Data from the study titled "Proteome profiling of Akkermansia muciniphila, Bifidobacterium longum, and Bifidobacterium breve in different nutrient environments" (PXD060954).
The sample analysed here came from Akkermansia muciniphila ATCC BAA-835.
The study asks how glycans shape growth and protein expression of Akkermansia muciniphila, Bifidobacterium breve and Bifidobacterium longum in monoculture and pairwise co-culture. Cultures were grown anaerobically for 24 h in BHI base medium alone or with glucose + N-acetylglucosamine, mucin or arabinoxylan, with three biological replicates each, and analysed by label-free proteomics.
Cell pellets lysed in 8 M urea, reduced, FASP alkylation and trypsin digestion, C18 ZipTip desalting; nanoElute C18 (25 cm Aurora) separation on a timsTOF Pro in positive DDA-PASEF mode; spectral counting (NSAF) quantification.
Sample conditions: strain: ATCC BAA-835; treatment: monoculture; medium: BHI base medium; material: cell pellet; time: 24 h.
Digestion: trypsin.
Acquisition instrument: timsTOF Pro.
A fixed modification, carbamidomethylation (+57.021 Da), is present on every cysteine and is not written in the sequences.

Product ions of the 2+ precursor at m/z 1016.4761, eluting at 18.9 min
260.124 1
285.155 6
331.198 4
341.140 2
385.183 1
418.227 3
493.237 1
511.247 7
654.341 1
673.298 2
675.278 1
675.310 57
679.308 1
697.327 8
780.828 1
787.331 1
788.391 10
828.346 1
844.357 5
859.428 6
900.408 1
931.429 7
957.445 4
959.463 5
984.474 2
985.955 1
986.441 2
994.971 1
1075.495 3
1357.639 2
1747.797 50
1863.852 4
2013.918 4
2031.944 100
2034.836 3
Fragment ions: 331.198 is y3 +PSK, 418.227 is y4 +S, 675.310 is y6 +PC, 788.391 is y7 +L, 859.428 is y8 +A, 1075.495 is y10 +DT, 1747.797 is y15, 931.429 is y16^2 +N, 285.155 is b3 +AVN, 511.247 is b5 +PE, 697.327 is b6 +W, 844.357 is b7 +M(ox), 957.445 is b8 +I, 1357.639 is b12, 493.237 is b5-18, 679.308 is b6-18, 984.474 is precursor-64^2, 2031.944 is precursor, 673.298 is internal PEWM(ox)I
What it could be:
- AVNPEWM(ox)IDTALPCSPSK, 99%
Modified residues: oxidation on M7 | Formula: C88H138N22O29S2 | Calculated mass: 2030.9441 Da | Error: -3.2 ppm | Share of listed intensity explained: 90% | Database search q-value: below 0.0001 | Organism: Akkermansia muciniphila | Measured neutral mass: 2030.938 Da